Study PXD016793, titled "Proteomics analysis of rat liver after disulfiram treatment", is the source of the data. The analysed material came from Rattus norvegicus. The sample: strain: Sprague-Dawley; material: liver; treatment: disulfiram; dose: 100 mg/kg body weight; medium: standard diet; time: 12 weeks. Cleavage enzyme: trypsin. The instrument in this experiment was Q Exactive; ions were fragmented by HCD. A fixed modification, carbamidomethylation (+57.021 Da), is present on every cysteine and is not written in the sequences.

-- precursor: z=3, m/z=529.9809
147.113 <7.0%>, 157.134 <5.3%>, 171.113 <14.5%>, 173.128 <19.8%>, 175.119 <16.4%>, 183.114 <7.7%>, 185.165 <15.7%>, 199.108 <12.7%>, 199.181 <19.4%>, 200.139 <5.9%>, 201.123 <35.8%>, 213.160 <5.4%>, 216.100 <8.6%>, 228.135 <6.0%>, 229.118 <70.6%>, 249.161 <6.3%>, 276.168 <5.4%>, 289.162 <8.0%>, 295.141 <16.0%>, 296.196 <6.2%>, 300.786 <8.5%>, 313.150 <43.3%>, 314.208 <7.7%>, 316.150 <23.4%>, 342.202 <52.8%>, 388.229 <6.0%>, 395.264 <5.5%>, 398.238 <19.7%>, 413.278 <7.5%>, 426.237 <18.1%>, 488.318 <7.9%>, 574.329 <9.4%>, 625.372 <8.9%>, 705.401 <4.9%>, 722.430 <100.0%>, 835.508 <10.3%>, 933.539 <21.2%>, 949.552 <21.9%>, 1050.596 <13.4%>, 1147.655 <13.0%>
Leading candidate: IDLVPTNLPHLVTR (confidence 99%)
Mass error: +4.1 ppm
Matched intensity: 75%
Bonds covered: 11 of 13
From protein: Cytochrome P450 2C11 (Cyp2c11, P08683)
Protein positions: 359-372
Termini: one end was not made by the enzyme
Stretches of unproven order: I1-D2, L11-V12
Marked peaks:
175.119  y1
276.168  y2
488.318  y4
625.372  y5
722.430  y6
835.508  y7
949.552  y8
1050.596  y9
1147.655  y10
574.329  y10++
229.118  b2
342.202  b3
705.401  y6-NH3
201.123  a2
314.208  a3
171.113  int(PT-CO)
185.165  int(LV-CO)
199.108  int(PT)
200.139  int(NL-CO)
213.160  int(LV)
216.100  int(TN)
228.135  int(NL)
295.141  int(PTN-H2O)
313.150  int(PTN)
426.237  int(PTNL)